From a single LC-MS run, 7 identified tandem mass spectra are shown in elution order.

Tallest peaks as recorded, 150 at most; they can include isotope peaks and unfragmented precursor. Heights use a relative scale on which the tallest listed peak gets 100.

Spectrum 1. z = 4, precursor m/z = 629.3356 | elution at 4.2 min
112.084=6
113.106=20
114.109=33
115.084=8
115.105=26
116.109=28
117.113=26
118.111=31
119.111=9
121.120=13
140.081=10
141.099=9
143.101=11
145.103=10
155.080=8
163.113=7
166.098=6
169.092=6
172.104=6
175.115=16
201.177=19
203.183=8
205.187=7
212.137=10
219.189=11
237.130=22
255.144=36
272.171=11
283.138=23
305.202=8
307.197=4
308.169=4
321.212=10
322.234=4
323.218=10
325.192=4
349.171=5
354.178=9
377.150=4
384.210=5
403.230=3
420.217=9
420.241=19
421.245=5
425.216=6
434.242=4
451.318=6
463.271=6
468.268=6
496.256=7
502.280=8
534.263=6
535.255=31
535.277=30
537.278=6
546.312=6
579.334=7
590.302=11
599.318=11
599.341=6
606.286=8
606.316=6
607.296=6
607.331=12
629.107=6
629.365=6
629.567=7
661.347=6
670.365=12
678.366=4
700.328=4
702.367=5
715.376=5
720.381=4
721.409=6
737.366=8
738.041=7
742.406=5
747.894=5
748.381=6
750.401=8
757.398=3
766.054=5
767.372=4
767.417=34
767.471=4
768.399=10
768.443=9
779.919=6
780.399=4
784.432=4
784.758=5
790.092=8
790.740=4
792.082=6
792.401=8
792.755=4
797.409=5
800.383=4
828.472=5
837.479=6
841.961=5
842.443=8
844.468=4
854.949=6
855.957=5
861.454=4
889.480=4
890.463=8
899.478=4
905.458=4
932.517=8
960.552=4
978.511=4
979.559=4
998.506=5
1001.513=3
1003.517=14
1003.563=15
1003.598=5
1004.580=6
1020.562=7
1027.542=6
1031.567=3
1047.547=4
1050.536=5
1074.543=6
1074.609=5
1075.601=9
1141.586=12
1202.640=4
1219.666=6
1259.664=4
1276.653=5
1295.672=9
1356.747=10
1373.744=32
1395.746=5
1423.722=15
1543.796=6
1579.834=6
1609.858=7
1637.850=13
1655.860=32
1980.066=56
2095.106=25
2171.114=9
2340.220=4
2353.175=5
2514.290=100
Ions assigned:
272.171,y2+
599.318,y7+
670.365,y8+
767.417,y9+
384.210,y9++
1020.562,y11+
546.312,y12++
1219.666,y13+
1373.744,y15+
779.919,y17++
1655.860,y18+
1980.066,y21+
2095.106,y22+
420.241,b1+
535.277,b2+
606.316,b3+
1141.586,b8+
1295.672,b10+
1423.722,b11+
747.894,b12++
748.381,b21+++
2340.220,b22+
255.144,y2-NH3+
750.401,y9-NH3+
1003.563,y11-NH3+
502.280,y11-NH3++
1202.640,y13-NH3+
1259.664,y14-NH3+
842.443,b5-NH3+
978.511,b17-NH3++
283.138,internal PGQ
354.178,internal PGQA
425.216,internal PAGAGA
607.331,internal PGQAPR
113.106,reporter
114.109,reporter
115.105,reporter
116.109,reporter
117.113,reporter
118.111,reporter
119.111,reporter
121.120,reporter
421.245,b1+ iso1
Matches:
1. [iTRAQ8plex]-DDAPRPGQPGQAPRPAGAGAAPR: almost certain

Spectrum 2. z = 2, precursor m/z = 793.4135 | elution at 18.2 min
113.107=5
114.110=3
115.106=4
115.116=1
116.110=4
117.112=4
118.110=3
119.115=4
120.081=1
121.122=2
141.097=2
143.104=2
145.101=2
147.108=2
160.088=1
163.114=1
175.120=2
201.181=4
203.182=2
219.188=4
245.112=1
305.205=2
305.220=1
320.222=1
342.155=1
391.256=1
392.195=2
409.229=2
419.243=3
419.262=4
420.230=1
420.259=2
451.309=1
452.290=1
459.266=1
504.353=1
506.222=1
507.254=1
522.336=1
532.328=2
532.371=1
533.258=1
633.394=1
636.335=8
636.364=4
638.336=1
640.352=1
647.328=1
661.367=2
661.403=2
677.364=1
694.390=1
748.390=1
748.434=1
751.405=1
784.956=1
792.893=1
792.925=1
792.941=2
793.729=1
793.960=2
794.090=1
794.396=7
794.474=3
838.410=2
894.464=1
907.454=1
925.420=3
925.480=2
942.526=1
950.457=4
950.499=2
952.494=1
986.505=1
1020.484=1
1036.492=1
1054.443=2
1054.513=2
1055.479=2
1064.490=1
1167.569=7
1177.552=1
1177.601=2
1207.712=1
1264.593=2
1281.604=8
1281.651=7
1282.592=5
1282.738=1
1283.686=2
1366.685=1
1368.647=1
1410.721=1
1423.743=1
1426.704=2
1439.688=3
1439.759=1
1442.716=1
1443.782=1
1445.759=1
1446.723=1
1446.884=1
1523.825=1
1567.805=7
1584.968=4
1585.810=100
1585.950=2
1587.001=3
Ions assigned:
175.120,y1+
636.335,y5+
838.410,y7+
925.420,y8+
1167.569,y10+
419.262,b1+
950.457,b6+
1177.601,b8+
392.195,y3-NH3+
1036.492,y9-H2O+
391.256,a1+
504.353,a2+
633.394,a3+
1585.810,parent+
113.107,reporter
114.110,reporter
115.106,reporter
115.116,reporter
116.110,reporter
117.112,reporter
118.110,reporter
119.115,reporter
121.122,reporter
Matches:
1. [iTRAQ8plex]-NIESSDLNFSR: highly likely

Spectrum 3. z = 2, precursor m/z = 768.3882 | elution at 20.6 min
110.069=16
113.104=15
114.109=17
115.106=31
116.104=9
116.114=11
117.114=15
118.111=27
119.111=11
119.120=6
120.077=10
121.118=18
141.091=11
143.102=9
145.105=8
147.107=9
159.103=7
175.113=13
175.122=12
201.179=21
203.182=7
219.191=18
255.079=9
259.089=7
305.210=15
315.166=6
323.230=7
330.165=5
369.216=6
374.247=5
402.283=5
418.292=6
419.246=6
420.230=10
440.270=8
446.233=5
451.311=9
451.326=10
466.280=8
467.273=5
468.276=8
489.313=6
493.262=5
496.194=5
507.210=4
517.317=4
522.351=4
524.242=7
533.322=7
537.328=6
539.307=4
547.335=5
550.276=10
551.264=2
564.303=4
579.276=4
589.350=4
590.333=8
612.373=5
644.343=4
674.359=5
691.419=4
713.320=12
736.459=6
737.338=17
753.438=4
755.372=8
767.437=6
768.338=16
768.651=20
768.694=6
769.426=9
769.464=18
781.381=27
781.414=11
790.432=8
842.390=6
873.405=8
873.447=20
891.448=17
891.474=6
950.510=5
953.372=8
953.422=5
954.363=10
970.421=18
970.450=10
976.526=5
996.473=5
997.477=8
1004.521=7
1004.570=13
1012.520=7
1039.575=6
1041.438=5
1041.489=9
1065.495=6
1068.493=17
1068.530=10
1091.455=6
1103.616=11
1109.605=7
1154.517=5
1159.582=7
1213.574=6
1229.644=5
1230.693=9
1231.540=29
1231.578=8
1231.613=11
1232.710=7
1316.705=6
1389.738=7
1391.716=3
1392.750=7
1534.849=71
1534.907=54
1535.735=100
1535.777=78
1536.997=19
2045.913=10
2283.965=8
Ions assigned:
175.122,y1+
524.242,y4+
781.381,y7+
997.477,y9+
1068.493,y10+
468.276,b1+
539.307,b2+
755.372,b4+
1012.520,b7+
1159.582,b8+
507.210,y4-NH3+
612.373,a3+
305.210,tag ion
113.104,reporter
114.109,reporter
115.106,reporter
116.104,reporter
116.114,reporter
117.114,reporter
118.111,reporter
119.111,reporter
119.120,reporter
121.118,reporter
Matches:
1. [iTRAQ8plex]-YATDSGIFSDR: highly likely

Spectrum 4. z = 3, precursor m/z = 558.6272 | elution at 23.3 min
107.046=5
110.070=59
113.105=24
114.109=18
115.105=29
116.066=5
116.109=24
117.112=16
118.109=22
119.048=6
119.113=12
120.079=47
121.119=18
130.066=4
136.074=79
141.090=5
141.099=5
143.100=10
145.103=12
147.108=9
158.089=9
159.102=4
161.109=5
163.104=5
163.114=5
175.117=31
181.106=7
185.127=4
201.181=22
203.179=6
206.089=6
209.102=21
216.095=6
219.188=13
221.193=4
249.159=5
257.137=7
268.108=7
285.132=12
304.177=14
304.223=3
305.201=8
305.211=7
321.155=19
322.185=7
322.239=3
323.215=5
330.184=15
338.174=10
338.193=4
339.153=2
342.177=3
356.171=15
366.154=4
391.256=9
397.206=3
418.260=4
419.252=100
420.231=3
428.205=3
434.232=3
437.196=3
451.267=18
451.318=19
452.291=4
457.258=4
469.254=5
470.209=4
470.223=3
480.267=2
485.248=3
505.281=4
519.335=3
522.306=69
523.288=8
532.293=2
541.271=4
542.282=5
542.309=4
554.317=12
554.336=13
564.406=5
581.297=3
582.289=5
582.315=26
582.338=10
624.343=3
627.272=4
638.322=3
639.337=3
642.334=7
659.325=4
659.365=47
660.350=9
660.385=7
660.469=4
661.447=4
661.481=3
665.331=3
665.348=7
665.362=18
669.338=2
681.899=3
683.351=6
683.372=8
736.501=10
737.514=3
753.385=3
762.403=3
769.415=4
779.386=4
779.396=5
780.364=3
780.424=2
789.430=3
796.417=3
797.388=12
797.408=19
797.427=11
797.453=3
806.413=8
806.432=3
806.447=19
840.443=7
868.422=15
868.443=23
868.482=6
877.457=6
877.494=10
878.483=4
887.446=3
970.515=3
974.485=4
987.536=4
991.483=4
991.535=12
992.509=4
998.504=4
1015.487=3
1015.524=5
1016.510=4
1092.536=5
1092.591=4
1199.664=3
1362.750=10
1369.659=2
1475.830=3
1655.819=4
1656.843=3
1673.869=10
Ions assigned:
175.117,y1+
451.267,y3+
522.306,y4+
659.365,y5+
330.184,y5++
806.447,y6+
877.457,y7+
1092.536,y9+
419.252,b1+
582.315,b2+
683.372,b3+
797.408,b4+
868.443,b5+
1015.524,b6+
158.089,y1-NH3+
321.155,y2-NH3+
434.232,y3-NH3+
505.281,y4-NH3+
642.334,y5-NH3+
974.485,y8-NH3+
665.362,b3-H2O+
779.396,b4-H2O+
998.504,b6-NH3+
660.350,b9-NH3++
391.256,a1+
554.317,a2+
769.415,a4+
1673.869,parent+
181.106,internal HA-CO
185.127,internal AL
209.102,internal HA
216.095,internal TN
257.137,internal FH-CO
285.132,internal FH
322.185,internal HAL
356.171,internal AFH
469.254,internal FHAL
485.248,internal HALY
110.070,immonium H
136.074,immonium Y
305.211,tag ion
113.105,reporter
114.109,reporter
115.105,reporter
116.109,reporter
117.112,reporter
118.109,reporter
119.113,reporter
121.119,reporter
Matches:
1. [iTRAQ8plex]-NYTNAFHALYR: almost certain

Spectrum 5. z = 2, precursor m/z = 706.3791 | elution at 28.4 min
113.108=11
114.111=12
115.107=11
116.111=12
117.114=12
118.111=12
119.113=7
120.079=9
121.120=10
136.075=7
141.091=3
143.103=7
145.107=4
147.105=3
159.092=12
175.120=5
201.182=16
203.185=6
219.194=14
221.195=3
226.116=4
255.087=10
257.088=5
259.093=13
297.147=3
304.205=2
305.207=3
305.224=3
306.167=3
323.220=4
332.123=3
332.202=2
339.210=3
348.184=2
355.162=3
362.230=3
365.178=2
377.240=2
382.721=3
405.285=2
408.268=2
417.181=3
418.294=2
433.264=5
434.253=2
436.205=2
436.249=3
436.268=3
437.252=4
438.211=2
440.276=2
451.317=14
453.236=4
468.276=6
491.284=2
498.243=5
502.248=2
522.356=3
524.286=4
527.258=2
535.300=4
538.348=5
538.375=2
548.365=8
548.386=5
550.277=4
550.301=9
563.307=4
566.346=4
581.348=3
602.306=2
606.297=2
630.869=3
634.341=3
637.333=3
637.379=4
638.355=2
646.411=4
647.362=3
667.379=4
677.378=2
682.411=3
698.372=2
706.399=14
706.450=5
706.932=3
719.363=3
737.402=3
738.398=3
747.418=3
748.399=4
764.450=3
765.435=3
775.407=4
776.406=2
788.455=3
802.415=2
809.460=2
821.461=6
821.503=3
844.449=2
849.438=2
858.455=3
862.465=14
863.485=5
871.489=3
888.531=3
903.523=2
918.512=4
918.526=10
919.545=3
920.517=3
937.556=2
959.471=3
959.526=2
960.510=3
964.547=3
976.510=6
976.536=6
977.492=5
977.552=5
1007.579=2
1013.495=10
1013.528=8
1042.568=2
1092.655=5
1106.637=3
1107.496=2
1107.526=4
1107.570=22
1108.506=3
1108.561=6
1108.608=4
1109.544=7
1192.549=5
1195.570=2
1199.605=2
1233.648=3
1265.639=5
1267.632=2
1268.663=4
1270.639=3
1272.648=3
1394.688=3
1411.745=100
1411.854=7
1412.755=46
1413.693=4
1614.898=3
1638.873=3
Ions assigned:
175.120,y1+
453.236,y3+
862.465,y7+
976.510,y8+
436.249,b1+
550.301,b2+
647.362,b3+
775.407,b4+
959.526,b6+
436.205,y3-NH3+
959.471,y8-NH3+
408.268,a1+
747.418,a4+
113.108,reporter
114.111,reporter
115.107,reporter
116.111,reporter
117.114,reporter
118.111,reporter
119.113,reporter
121.120,reporter
776.406,b4+ iso1
Matches:
1. [iTRAQ8plex]-MNPQLAFMR: highly likely

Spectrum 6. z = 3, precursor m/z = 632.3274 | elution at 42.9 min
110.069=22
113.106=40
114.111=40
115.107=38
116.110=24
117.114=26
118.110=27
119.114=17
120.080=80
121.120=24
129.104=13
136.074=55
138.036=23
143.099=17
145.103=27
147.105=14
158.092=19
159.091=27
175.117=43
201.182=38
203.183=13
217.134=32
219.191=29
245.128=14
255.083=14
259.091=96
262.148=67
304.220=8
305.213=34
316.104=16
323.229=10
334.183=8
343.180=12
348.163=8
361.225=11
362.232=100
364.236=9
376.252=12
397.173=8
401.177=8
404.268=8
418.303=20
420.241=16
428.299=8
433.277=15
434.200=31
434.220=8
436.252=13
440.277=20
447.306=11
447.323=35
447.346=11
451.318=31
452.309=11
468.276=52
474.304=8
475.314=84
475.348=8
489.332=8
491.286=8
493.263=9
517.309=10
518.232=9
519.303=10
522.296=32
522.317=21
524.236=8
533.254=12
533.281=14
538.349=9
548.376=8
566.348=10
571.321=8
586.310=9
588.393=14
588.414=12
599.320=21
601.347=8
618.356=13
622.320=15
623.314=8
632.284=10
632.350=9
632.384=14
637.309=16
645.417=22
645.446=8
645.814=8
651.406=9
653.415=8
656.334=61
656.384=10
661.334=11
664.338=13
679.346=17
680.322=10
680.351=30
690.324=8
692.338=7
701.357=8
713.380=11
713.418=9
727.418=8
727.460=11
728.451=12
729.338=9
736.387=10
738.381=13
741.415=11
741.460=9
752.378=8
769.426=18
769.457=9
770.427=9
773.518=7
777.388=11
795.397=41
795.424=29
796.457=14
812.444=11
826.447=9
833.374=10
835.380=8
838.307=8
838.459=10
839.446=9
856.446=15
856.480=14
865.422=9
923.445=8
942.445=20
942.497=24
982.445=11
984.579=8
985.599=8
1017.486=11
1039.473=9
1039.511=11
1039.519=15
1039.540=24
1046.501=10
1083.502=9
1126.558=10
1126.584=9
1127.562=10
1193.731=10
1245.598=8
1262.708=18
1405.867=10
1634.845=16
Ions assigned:
175.117,y1+
522.296,y4+
738.381,y6+
795.397,y7+
1039.519,y9+
1126.558,y10+
468.276,b1+
599.320,b2+
656.334,b3+
769.426,b4+
856.446,b5+
158.092,y1-NH3+
777.388,y7-H2O+
838.459,b5-H2O+
440.277,a1+
571.321,a2+
136.074,immonium Y
305.213,tag ion
113.106,reporter
114.111,reporter
115.107,reporter
116.110,reporter
117.114,reporter
118.110,reporter
119.114,reporter
121.120,reporter
770.427,b4+ iso1
1127.562,y10+ iso1
Matches:
1. [iTRAQ8plex]-YMGISPFGTDAYLR: almost certain

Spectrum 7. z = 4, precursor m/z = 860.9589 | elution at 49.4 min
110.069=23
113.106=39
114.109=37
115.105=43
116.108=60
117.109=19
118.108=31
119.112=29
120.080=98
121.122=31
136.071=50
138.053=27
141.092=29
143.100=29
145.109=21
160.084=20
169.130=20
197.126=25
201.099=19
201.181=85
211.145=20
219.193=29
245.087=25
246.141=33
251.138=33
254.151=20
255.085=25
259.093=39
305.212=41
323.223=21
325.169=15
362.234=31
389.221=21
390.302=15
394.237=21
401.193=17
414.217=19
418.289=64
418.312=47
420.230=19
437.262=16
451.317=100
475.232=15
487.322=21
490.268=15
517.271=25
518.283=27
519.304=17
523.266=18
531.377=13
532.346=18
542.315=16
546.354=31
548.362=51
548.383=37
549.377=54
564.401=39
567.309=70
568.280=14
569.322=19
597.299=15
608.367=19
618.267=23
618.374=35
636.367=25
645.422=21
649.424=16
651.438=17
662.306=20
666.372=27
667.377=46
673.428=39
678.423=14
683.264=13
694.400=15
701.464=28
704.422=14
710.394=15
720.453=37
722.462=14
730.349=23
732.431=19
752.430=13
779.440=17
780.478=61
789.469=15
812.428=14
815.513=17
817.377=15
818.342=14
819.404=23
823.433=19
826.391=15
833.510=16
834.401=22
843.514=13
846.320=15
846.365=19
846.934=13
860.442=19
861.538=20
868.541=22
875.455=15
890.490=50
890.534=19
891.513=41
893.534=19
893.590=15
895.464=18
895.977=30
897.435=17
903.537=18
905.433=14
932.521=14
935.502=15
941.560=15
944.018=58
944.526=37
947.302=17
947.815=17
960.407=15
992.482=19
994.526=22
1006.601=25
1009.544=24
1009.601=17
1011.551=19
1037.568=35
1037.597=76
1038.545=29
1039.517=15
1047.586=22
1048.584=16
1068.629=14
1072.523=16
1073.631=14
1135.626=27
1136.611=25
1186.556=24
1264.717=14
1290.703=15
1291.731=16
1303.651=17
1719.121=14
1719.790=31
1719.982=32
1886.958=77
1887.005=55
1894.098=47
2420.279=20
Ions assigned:
451.317,y1+
564.401,y2+
701.464,y3+
815.513,y4+
846.934,y12++
895.464,y13++
1887.005,y14+
944.018,y14++
994.526,y15++
418.289,b1+
546.354,b2+
732.431,b3+
890.490,b5+
1037.568,b6+
1290.703,b9+
935.502,y14-NH3++
390.302,a1+
110.069,immonium H
305.212,tag ion
113.106,reporter
114.109,reporter
115.105,reporter
116.108,reporter
117.109,reporter
118.108,reporter
119.112,reporter
121.122,reporter
944.526,y14++ iso1
Matches:
1. [iTRAQ8plex]-IQWTGFPVGYTPPGSNDDYIINHLK[iTRAQ8plex]: almost certain

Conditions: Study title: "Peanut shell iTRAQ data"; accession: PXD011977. The sample was prepared from Arachis hypogaea. Cleavage enzyme: trypsin. The instrument was TripleTOF 5600.